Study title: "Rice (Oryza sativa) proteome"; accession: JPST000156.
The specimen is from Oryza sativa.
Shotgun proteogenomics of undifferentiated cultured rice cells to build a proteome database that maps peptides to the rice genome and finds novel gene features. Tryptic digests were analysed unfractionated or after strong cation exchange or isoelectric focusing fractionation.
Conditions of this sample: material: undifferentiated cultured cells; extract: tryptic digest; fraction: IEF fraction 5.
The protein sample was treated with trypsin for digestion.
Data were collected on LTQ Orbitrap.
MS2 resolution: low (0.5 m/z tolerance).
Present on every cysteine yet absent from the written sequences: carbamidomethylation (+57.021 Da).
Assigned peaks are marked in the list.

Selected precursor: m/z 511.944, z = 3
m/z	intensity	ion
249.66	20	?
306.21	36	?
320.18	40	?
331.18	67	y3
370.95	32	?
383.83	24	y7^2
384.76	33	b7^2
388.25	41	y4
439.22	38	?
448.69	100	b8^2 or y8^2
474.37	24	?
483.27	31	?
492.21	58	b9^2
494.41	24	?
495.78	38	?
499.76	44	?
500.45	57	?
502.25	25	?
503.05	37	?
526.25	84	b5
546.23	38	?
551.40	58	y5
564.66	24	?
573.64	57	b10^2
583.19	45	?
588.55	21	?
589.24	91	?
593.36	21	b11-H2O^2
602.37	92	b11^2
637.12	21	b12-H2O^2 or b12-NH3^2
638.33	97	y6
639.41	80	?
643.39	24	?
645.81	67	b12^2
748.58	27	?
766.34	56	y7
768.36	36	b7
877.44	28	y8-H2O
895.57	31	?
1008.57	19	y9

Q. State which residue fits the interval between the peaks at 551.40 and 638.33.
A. The peaks are 86.93 apart, matching serine (S) with residue mass 87.03.

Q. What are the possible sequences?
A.
  GRNVVIEQSYGSPK, confident, 99%

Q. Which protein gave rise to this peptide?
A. Chaperonin CPN60-1, mitochondrial, putative, expressed (LOC_Os10g32550, Q7G2N7), residues 126 to 139; number of other genes with the same peptide: 1.